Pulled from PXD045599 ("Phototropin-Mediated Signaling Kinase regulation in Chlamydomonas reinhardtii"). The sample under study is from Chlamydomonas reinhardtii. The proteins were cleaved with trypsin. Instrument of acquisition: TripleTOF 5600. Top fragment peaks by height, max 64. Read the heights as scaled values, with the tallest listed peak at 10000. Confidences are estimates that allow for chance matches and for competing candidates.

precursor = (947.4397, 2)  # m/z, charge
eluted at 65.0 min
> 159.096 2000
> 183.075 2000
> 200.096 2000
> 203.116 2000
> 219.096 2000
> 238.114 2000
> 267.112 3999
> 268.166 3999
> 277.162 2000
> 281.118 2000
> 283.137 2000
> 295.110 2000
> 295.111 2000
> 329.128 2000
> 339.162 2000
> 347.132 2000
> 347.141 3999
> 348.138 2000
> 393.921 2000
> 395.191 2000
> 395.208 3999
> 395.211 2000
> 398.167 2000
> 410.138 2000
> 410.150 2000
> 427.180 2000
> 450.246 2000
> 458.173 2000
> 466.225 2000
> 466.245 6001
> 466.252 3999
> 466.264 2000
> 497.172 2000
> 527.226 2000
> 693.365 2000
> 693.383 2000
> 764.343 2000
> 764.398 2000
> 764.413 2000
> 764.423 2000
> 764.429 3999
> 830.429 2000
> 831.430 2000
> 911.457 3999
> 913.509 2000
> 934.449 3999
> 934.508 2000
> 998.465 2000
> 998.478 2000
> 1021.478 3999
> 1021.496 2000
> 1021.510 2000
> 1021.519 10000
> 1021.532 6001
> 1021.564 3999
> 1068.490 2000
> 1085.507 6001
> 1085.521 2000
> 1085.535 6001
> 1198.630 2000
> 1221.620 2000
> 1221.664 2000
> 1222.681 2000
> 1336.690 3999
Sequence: AQM(+15.99)FDSLSSM(+15.99)ANIAGYR [99%]
PTMs: oxidation on M3 and oxidation on M10
Chemical formula: C79H124N22O28S2
Calculated monoisotopic mass: 1892.8397 Da
Mass error: +13.3 ppm
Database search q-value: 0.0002
Protein's organism: Chlamydomonas reinhardtii
Peaks accounted for:
| m/z | ion |
|---|---|
| 183.075 | b2-17 |
| 329.128 | b3-18 |
| 347.141 | b3 |
| 395.208 | y3 |
| 410.138 | internal M(+15.99)FD |
| 466.245 | y4 |
| 497.172 | internal M(+15.99)FDS |
| 693.365 | y6 |
| 764.398 | y7 |
| 911.457 | y8 |
| 998.478 | y9 |
| 1021.510 | y10-64 |
| 1068.490 | y10-17 |
| 1085.507 | y10 |